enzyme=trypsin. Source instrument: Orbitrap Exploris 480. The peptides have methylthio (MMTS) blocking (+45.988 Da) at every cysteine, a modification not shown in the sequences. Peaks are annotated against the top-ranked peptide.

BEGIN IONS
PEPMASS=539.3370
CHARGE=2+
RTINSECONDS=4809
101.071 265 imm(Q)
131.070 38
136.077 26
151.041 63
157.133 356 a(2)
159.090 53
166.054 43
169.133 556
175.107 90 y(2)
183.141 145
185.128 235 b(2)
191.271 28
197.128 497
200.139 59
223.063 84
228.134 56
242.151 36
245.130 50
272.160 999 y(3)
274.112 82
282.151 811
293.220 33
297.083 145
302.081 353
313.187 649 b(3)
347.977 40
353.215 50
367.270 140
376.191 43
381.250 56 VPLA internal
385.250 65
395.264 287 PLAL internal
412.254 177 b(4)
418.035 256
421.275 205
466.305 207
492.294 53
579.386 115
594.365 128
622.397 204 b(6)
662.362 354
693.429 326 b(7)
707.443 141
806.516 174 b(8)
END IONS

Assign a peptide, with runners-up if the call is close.
AIQVPLALPVG (confident)

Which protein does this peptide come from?
Vitellogenin (EOD39_12989, A0A662YPP2, Acipenser ruthenus), residues 1327 to 1337.

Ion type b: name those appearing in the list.
b2, b3, b4, b6, b7 and b8.